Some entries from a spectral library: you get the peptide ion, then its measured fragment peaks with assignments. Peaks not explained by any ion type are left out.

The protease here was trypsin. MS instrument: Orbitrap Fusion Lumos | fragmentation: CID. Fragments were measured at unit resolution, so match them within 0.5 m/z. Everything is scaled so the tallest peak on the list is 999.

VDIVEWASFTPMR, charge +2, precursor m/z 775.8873
> 328.11 46 b3
> 403.10 471 y3
> 427.13 26 b4
> 504.12 999 y4
> 528.16 28 a5
> 556.02 85 b5
> 651.18 194 y5
> 738.14 406 y6
> 742.10 171 b6
> 766.64 265 prec-H2O++
> 809.18 229 y7
> 813.27 334 b7
> 882.24 96 b8-H2O
> 900.41 65 b8
> 995.37 193 y8
> 1029.40 347 b9-H2O
> 1047.38 505 b9
> 1124.45 198 y9
> 1130.43 241 b10-H2O
> 1148.47 386 b10
ID confidence: secure, 99%

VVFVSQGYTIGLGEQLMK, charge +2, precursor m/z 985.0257
> 519.10 65 y4
> 648.18 114 y5
> 704.99 258 y6
> 818.31 159 y7
> 875.26 999 y8
> 876.44 111 y8 13C
> 1076.61 316 b10-H2O
> 1089.34 328 y10
> 1094.33 117 b10
> 1151.40 127 b11
> 1252.60 158 y11
> 1264.59 164 b12
> 1309.68 363 y12
> 1321.52 102 b13
> 1524.62 168 y14
ID confidence: secure, 99%

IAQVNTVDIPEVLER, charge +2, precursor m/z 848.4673
> 313.19 47 b3
> 412.06 63 b4
> 417.18 146 y3
> 516.09 166 y4
> 599.12 44 a6
> 692.13 37 y12++
> 708.16 142 b7-H2O
> 709.15 84 b7-H2O 13C
> 726.25 180 b7
> 742.24 999 y6
> 743.12 99 y6 13C
> 813.36 48 a8
> 824.31 42 b8-NH3
> 839.52 97 prec-H2O++
> 855.35 160 y7
> 936.28 157 b9-H2O
> 937.25 115 b9-H2O 13C
> 954.27 282 b9
> 955.43 45 b9 13C
> 970.28 660 y8
> 1069.31 177 y9
> 1162.46 647 b11-H2O
> 1170.37 113 y10
> 1261.42 94 b12-H2O
> 1279.66 42 b12
> 1284.64 263 y11
> 1383.72 79 y12
ID confidence: secure, 99%

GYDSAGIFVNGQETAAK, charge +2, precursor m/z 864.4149
> 390.10 44 y4
> 494.12 48 b5
> 501.14 43 y5-H2O
> 519.01 46 y5
> 636.27 124 a7
> 646.21 169 b7-H2O
> 664.05 243 b7
> 704.17 131 y7
> 800.22 89 y8-H2O
> 811.16 141 b8
> 818.18 443 y8
> 819.32 50 y8 13C
> 910.15 128 b9
> 917.37 275 y9
> 1024.38 59 b10
> 1047.42 83 y10-NH3
> 1064.42 999 y10
> 1234.46 229 y12
> 1581.59 51 b16
ID confidence: secure, 99%